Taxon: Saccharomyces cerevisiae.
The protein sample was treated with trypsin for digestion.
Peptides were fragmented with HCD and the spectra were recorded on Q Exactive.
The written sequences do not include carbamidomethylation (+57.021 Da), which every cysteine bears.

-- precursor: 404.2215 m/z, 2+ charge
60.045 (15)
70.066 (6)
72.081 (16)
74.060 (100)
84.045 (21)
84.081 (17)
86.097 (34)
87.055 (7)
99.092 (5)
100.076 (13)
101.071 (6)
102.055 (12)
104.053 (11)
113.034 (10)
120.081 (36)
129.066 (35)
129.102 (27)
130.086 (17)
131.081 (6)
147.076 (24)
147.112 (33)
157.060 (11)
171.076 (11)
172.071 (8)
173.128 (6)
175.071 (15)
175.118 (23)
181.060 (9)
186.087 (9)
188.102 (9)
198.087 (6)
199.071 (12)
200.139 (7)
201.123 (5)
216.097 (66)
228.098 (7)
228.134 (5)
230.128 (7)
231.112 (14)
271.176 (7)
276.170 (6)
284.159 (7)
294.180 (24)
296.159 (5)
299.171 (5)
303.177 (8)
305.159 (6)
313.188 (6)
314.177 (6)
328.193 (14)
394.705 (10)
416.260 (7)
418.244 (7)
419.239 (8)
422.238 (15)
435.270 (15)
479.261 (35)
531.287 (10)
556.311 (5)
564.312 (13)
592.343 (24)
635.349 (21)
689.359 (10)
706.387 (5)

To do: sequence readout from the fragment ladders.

In neutral form, the 2+ precursor at m/z 404.2215 has a mass of 806.428 Da.

For the y series, read from the C-terminus and start from water plus a proton (19.018):
y1 147.112: +128.094 = K
y2 294.180: +147.068 = F
y 422.238: +128.058 = a gap that may be Q, or A + G (this step gives no order)
y 479.261: +57.023 = G
y 592.343: +113.082 = L/I
y 706.387: +114.044 = N
Final y -> MH+: 101.05 = T

What the steps support is TNLG(128.058 Da)FK; they leave the rest open. Each L may be isoleucine.

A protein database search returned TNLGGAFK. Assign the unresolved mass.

The gap of 128.058 is GA, calculated 128.059.
The whole peptide comes to 806.429 Da, against 806.428 measured.

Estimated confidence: confident
Matched peaks:
- a1, 74.060
- K-NH3 immonium, 84.081
- L/I immonium, 86.097
- N immonium, 87.055
- GA-CO internal, 101.071
- F immonium, 120.081
- GA internal, 129.066
- y1-H2O, 129.102
- y1-NH3, 130.086
- y1, 147.112
- GGA internal, 186.087
- a2, 188.102
- b2-H2O, 198.087
- b2-NH3, 199.071
- NL-CO internal, 200.139
- b2, 216.097
- NL internal, 228.134
- y2-H2O, 276.170
- y2, 294.180
- LGGA internal, 299.171
- y4, 422.238
- y5, 479.261
- y6, 592.343
- y7-NH3, 689.359
- y7, 706.387